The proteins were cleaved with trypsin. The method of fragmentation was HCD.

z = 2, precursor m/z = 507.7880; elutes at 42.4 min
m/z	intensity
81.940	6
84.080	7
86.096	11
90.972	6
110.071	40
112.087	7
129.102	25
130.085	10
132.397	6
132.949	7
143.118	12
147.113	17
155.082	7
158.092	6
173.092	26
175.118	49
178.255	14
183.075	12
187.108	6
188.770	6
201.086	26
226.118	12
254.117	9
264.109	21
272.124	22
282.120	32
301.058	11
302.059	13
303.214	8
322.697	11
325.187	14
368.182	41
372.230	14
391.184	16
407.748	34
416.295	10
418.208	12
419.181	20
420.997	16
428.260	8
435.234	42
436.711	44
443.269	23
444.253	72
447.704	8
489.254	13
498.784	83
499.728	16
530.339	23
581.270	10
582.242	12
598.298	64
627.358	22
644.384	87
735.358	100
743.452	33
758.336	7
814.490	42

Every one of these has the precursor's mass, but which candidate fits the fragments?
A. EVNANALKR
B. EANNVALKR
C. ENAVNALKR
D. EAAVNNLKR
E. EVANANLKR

Candidate D, EAAVNNLKR.

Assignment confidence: firm
Peak identities: y5 at 644.384; precursor-H2O^2 at 498.784; y1 at 175.118; y7 at 814.490; y7^2 at 407.748; y6 at 743.452; a2 at 173.092; b2 at 201.086; y4 at 530.339; y8^2 at 443.269; y5-NH3 at 627.358; b3 at 272.124; y6^2 at 372.230; b2-H2O at 183.075; y5^2 at 322.697; imm. L/I at 86.096; b6-H2O at 581.270; y3 at 416.295; b3-H2O at 254.117; y2 at 303.214; imm. K-NH3 at 84.080; imm. R-NH3 at 112.087; y1-NH3 at 158.092